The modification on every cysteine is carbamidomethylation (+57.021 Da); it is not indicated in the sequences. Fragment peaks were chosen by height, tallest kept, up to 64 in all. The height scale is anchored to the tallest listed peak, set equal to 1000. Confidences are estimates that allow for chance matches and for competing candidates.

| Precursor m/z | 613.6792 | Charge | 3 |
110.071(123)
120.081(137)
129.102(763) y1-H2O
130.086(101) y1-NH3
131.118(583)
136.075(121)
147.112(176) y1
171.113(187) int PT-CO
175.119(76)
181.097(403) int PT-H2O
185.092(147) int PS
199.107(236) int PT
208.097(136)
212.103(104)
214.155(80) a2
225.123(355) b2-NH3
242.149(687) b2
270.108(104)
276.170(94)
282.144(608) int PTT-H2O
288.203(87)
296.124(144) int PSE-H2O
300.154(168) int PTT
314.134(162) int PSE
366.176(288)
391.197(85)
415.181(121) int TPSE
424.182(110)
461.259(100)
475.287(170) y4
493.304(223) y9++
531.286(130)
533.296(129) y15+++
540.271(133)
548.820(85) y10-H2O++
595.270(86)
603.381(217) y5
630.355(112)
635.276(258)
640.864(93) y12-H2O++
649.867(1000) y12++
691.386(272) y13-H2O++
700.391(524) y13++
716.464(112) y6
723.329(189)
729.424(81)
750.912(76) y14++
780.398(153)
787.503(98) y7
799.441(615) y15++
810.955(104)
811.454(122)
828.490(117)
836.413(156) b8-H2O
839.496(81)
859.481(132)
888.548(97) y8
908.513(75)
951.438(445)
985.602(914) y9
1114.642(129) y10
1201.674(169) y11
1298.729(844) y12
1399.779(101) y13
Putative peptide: IQPTTPSEPTAIKSQLK
Probability: 99%
Competing matches: none found
PTMs: none; Elemental formula: C81H139N21O27; Precursor error: +0.5 ppm; Bond coverage: 13 of 16; Protein match: Dystrophin (DMD, P11532); Position in protein: 855-871; Order not fixed by the main ion series: I1-Q2, S14-L16

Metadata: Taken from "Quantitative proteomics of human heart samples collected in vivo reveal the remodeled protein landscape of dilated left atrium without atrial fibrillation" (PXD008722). The sample under study is from Homo sapiens. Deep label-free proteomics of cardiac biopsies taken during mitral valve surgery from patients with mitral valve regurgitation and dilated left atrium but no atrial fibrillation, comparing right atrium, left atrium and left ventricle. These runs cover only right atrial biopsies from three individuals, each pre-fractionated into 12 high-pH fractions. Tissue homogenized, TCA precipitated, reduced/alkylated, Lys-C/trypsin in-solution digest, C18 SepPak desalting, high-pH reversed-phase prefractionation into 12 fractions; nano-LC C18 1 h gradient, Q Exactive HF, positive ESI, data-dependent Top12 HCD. Protease used: trypsin. Fragmentation method: HCD.